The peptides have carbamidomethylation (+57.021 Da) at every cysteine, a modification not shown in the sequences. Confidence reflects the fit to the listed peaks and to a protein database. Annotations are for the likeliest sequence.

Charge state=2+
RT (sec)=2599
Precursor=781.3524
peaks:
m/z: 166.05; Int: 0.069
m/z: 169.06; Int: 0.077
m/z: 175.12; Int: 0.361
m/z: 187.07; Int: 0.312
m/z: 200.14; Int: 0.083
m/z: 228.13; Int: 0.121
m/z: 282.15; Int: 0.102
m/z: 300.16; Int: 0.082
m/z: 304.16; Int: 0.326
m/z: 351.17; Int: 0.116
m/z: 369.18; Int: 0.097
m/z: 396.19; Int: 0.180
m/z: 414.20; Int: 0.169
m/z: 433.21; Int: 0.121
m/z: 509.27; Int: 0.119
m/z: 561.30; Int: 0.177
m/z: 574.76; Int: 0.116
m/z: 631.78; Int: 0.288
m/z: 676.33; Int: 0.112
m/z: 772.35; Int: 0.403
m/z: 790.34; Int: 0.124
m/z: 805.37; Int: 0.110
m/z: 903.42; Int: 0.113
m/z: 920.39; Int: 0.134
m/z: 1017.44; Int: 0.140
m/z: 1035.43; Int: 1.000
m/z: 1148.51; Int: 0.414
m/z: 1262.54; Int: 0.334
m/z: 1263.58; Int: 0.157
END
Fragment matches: b2-H2O+ at 169.06, y1+ at 175.12, b2+ at 187.07, int(LN-CO) at 200.14, int(LN) at 228.13, b3-H2O+ at 282.15, b3+ at 300.16, y2+ at 304.16, b4-H2O+ at 396.19, b4+ at 414.20, y3+ at 433.21, b5-H2O+ at 509.27, y4+ at 561.30, y9++ at 574.76, y10++ at 631.78, y5+ at 676.33, p-H2O++ at 772.35, y6+ at 805.37, y7+ at 920.39, y8+ at 1035.43, y9+ at 1148.51, y10+ at 1262.54
Putative peptide: EGLNLDDEDKEER (high)
Modified residues: none
Error: -0.1 ppm
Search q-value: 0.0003
Measured neutral mass: 1560.690 Da
Residues whose order the peaks leave open: E1-G2

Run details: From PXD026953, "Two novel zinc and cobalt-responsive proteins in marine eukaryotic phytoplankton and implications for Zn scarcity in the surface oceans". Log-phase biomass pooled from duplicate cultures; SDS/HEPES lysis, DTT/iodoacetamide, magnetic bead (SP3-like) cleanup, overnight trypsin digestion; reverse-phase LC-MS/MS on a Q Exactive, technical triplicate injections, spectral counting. Sample details: organism: Thalassiosira pseudonana; strain: CCMP1335; material: whole cells; treatment: cobalt added (no zinc); time: log phase; medium: EDTA-buffered trace metal seawater medium. Proteins were digested with trypsin. Spectra were acquired on Q Exactive.